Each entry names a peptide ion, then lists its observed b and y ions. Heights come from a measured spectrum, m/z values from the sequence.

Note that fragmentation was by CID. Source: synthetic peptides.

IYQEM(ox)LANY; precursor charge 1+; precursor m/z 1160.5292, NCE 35
405.2133 / 4 (b(3)+), 534.2559 / 1 (b(4)+), 627.2807 / 8 (y(5)+), 681.2913 / 19 (b(5)+), 756.3232 / 7 (y(6)+),
794.3753 / 42 (b(6)+), 865.4124 / 100 (b(7)+), 884.3818 / 11 (y(7)+), 979.4553 / 99 (b(8)+), 1047.4452 / 2 (y(8)+)

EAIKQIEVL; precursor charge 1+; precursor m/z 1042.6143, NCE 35
314.1711 / 1 (b(3)+), 442.2660 / 4 (b(4)+), 570.3246 / 11 (b(5)+), 601.3555 / 3 (y(5)+), 683.4086 / 21 (b(6)+),
729.4505 / 14 (y(6)+), 812.4512 / 21 (b(7)+), 842.5346 / 6 (y(7)+), 911.5197 / 100 (b(8)+), 913.5717 / 2 (y(8)+)

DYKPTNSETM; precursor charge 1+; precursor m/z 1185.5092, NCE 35
605.2930 / 3 (b(5)+), 719.3359 / 5 (b(6)+), 779.3240 / 100 (y(7)+), 806.3679 / 4 (b(7)+), 907.4189 / 23 (y(8)+),
935.4105 / 14 (b(8)+), 1036.4581 / 13 (b(9)+), 1070.4823 / 94 (y(9)+)